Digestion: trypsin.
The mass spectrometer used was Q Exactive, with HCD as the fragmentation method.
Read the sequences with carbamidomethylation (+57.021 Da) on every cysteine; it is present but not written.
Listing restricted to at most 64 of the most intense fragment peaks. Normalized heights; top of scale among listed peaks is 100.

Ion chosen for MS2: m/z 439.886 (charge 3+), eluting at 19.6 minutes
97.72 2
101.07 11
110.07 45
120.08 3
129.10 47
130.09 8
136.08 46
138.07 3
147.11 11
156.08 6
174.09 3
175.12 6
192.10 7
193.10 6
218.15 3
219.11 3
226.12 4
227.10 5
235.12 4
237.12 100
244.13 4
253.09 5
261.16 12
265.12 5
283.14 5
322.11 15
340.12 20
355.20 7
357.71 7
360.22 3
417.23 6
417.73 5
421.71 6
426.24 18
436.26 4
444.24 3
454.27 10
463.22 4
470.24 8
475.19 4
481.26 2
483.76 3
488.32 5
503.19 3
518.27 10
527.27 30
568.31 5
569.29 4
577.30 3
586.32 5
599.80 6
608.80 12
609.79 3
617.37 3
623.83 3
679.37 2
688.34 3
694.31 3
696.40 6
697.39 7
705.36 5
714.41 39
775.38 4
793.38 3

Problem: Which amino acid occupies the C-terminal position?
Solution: Lysine, i.e. K.

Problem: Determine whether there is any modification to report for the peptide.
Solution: No modification to report.

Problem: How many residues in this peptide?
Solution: The peptide is 11 residues long.

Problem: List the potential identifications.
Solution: TYSDHPEKVNK (99%)

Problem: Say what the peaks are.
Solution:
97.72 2 ?
101.07 11 ?
110.07 45 immonium H
120.08 3 ?
129.10 47 y1-H2O
130.09 8 y1-NH3
136.08 46 immonium Y
138.07 3 ?
147.11 11 y1
156.08 6 ?
174.09 3 ?
175.12 6 ?
192.10 7 ?
193.10 6 ?
218.15 3 ?
219.11 3 ?
226.12 4 ?
227.10 5 int(PE)
235.12 4 int(HP)
237.12 100 a2
244.13 4 y2-NH3
253.09 5 int(DH)
261.16 12 y2
265.12 5 b2
283.14 5 ?
322.11 15 int(SDH-H2O)
340.12 20 int(SDH)
355.20 7 int(PEK)
357.71 7 y6^2+
360.22 3 y3
417.23 6 y7-H2O^2+
417.73 5 y7-NH3^2+
421.71 6 ?
426.24 18 y7^2+
436.26 4 ?
444.24 3 ?
454.27 10 int(PEKV)
463.22 4 ?
470.24 8 ?
475.19 4 ?
481.26 2 ?
483.76 3 y8^2+
488.32 5 y4
503.19 3 int(YSDH)
518.27 10 y9-H2O^2+
527.27 30 y9^2+
568.31 5 int(PEKVN)
569.29 4 ?
577.30 3 ?
586.32 5 ?
599.80 6 y10-H2O^2+
608.80 12 y10^2+
609.79 3 ?
617.37 3 y5
623.83 3 ?
679.37 2 ?
688.34 3 ?
694.31 3 ?
696.40 6 y6-H2O
697.39 7 y6-NH3
705.36 5 ?
714.41 39 y6
775.38 4 ?
793.38 3 ?

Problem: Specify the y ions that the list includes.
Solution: y1, y2, y3, y4, y5, y6, y7, y8, y9 and y10.

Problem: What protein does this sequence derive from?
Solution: Ceruloplasmin (CP, P00450), residues 937 to 947.